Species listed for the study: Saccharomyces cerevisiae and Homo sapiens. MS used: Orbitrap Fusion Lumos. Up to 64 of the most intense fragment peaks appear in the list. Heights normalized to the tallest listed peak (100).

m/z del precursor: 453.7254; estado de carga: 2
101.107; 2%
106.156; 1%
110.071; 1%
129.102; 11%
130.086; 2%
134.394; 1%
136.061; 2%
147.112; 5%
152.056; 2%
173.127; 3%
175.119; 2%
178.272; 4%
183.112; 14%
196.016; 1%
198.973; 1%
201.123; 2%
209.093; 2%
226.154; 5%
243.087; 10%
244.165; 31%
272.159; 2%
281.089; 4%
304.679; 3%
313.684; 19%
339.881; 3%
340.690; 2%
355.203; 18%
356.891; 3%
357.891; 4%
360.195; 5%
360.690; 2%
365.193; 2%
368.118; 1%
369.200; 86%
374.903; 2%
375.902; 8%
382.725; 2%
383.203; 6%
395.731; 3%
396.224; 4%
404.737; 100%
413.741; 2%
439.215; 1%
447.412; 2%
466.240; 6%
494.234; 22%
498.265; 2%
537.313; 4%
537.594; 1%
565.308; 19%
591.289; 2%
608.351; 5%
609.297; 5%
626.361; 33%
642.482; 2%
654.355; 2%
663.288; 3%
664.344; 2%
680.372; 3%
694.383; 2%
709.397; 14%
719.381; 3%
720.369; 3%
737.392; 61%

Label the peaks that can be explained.
147.11 = y1 +K | 244.17 = y2 +P | 626.36 = y5 +PRE | 313.68 = y5^2 | 281.09 = b2 +VT(ph) | 663.29 = b5 +PRE | 129.10 = y1-18 | 130.09 = y1-17 | 226.15 = y2-18 | 355.20 = y3-18 | 608.35 = y5-18 | 304.68 = y5-18^2 | 709.40 = y6-98 | 183.11 = b2-98 | 565.31 = b5-98 | 404.74 = prec-98^2 | 365.19 = PRE-18 internal | 383.20 = PRE internal | 101.11 = imm K

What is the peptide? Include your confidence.
VT(ph)PREPK
Match probability: 99%

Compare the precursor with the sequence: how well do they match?
The m/z should be 453.7259 in theory, so the error is -1.0 ppm.

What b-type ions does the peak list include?
b2 and b5.

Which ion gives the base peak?
The ion observed at m/z 404.737 is prec-98^2. It represents the whole peptide after loss of phosphoric acid.

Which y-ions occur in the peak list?
y1, y2 and y5.